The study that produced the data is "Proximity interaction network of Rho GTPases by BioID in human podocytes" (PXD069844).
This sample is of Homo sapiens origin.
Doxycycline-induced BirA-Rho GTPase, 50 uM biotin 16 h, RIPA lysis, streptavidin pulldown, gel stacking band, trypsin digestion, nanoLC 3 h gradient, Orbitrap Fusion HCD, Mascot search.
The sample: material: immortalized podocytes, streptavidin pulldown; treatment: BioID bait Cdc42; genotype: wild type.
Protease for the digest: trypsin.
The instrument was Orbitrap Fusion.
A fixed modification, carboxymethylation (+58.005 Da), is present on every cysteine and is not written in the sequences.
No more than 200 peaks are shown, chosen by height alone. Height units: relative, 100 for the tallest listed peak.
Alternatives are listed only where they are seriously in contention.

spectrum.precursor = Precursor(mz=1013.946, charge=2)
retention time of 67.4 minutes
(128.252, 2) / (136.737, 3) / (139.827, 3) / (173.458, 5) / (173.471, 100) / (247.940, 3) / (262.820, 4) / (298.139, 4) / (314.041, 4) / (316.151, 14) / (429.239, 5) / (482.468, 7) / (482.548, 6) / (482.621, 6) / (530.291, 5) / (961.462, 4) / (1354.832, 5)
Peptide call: DVTVREGDDIEM[Oxidation]PCAFR (toss-up, 60%)
Measured neutral mass: 2025.877 Da
Fragment matches:
316.15 b(3)
298.14 b(3)-18